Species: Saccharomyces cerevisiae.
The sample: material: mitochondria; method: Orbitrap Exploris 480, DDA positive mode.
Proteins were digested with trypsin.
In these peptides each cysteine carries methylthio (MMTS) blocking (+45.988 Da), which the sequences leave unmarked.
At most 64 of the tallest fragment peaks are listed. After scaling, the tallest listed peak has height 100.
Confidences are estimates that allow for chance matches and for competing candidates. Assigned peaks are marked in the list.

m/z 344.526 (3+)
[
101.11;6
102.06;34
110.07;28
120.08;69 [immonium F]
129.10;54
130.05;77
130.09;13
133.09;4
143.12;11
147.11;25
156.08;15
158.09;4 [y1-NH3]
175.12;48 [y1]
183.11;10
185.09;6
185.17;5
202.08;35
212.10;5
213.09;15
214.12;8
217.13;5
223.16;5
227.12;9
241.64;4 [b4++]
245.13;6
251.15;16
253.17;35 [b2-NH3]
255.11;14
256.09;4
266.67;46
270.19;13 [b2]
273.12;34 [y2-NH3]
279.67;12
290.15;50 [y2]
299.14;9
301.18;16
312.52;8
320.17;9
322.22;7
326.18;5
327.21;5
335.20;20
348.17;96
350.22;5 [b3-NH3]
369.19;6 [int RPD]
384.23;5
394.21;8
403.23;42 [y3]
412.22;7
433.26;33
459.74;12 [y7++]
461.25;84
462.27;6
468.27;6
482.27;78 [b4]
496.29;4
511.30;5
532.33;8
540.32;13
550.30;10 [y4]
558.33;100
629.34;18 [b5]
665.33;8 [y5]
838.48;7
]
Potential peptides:
  LRPDFLDR (99%)
PTMs: none; Molecular formula: C46H74N14O13; Calculated mass: 1030.5560 Da; Matched intensity: 32%; Bonds covered: 7 of 7; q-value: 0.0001; Protein: Diacylglycerol pyrophosphate phosphatase 1 (DPP1, Q05521); Residues: 124-131; Neutral mass: 1030.556 Da; Order taken from the database: none